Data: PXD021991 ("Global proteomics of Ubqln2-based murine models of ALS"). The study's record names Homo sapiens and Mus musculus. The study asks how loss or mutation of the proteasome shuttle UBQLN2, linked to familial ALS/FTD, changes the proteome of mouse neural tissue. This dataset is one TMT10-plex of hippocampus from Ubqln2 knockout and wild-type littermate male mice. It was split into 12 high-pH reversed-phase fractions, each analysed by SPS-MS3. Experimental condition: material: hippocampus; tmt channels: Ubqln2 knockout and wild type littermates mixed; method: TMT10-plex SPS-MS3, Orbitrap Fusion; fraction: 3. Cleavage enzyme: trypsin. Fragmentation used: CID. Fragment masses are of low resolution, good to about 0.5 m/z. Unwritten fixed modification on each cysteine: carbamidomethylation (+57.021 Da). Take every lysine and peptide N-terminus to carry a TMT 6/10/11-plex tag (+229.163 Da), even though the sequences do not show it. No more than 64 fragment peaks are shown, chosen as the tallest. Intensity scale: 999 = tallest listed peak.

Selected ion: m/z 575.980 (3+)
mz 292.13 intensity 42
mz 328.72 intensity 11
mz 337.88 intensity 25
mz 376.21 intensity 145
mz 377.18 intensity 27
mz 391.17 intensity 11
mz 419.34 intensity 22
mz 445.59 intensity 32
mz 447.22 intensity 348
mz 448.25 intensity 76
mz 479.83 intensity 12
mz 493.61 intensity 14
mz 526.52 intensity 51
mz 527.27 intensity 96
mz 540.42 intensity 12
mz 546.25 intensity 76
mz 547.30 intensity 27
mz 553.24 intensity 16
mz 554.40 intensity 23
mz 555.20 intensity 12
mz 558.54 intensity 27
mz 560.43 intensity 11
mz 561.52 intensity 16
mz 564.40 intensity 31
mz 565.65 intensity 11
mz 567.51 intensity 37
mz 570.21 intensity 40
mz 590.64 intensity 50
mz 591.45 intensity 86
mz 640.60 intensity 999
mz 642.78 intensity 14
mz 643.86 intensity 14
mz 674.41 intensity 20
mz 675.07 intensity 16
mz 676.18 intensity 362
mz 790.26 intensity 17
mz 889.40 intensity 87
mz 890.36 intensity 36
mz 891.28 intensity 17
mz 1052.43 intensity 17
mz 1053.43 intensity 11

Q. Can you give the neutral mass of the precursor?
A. 1724.918 Da, i.e. (m/z − 1.00728) × 3.

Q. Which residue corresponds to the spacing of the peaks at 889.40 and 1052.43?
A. A difference of 163.03 is observed; it matches tyrosine (Y), residue mass 163.06.

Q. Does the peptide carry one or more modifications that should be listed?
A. No modifications to list.

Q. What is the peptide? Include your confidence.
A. ENAMDVYQVAK (confidence 99%)

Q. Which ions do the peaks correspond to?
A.
337.88 → y4(2+)
376.21 → y1
377.18 → y1+i
419.34 → y5(2+)
447.22 → y2
448.25 → y2+i
546.25 → y3
547.30 → y3+i
590.64 → b8(2+)
640.60 → b9(2+)
674.41 → y4
676.18 → b10(2+)
790.26 → b5
889.40 → b6
890.36 → b6+i
1052.43 → b7
1053.43 → b7+i

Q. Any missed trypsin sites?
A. The peptide contains none.

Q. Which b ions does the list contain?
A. b5, b6, b7, b8, b9 and b10.

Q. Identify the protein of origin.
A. Receptor-type tyrosine-protein phosphatase zeta (Ptprz1, B9EKR1, Mus musculus), residues 2243 to 2253.

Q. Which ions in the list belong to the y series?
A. y1, y2, y3, y4 and y5.